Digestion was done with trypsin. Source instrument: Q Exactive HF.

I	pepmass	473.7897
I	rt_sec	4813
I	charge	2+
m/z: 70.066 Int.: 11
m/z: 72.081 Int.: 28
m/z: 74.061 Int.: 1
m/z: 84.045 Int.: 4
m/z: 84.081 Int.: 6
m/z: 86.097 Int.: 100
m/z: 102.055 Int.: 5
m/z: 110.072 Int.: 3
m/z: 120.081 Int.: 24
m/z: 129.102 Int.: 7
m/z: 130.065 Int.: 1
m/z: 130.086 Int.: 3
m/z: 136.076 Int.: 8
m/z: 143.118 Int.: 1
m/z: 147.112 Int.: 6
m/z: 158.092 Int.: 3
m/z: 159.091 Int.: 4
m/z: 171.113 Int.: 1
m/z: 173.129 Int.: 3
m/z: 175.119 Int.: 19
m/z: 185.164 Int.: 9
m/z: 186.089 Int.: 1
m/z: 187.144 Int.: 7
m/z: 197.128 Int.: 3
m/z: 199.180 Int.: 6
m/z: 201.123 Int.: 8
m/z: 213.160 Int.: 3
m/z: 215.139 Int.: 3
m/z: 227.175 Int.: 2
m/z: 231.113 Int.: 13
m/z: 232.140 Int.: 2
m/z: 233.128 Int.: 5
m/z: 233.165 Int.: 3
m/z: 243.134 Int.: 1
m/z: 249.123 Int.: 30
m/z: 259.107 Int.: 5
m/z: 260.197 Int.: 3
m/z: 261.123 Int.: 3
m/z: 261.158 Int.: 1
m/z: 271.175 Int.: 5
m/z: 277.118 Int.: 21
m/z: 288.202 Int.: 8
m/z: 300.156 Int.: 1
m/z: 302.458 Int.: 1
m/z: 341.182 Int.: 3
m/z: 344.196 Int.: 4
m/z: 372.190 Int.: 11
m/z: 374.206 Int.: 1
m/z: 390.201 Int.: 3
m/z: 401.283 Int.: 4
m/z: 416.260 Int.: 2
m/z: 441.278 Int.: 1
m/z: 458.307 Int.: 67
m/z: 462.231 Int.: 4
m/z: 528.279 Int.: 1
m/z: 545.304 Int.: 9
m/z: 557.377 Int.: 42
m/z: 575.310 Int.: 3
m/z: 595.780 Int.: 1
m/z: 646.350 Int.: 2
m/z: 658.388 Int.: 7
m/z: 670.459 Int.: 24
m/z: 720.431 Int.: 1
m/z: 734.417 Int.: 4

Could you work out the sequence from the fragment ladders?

The precursor has m/z 473.7897 and charge 2+, which gives a neutral mass of 945.565 Da.

The y series is read from the C-terminus and starts from water plus a proton (19.018):
y1 175.119: +156.101 = R
y2 288.202: +113.083 = L/I
y3 401.283: +113.081 = L/I
y4 458.307: +57.024 = G
y5 557.377: +99.070 = V
y6 670.459: +113.082 = L/I
What remains between the final y ion and the whole peptide (MH+)? 276.11 = perhaps E + F (order unknown)

b ions: N-terminus first, starting mass one proton (1.007):
b2 277.118: +276.111 = perhaps E + F (order unknown)
b3 390.201: +113.083 = L/I

Combined: (276.111 Da)LVGLLR. These steps give only the mass of each gap. Each L may be isoleucine.

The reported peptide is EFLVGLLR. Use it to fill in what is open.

EF weighs 276.111, for the gap of 276.111.
Total: 945.565 Da calculated, 945.565 Da from the precursor.

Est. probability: 99%
Peak assignments:
| m/z | ion |
|---|---|
| 72.081 | imm. V |
| 84.045 | imm. E-H2O |
| 86.097 | imm. L/I |
| 102.055 | a1 |
| 120.081 | imm. F |
| 143.118 | int(GL-CO) |
| 158.092 | y1-NH3 |
| 171.113 | int(GL) |
| 175.119 | y1 |
| 185.164 | int(LV-CO) |
| 199.180 | int(LL-CO) |
| 213.160 | int(LV) |
| 227.175 | int(LL) |
| 233.165 | int(FL-CO) |
| 249.123 | a2 |
| 259.107 | b2-H2O |
| 261.158 | int(FL) |
| 271.175 | y2-NH3 |
| 277.118 | b2 |
| 288.202 | y2 |
| 372.190 | b3-H2O |
| 390.201 | b3 |
| 401.283 | y3 |
| 441.278 | y4-NH3 |
| 458.307 | y4 |
| 528.279 | b5-H2O |
| 557.377 | y5 |
| 670.459 | y6 |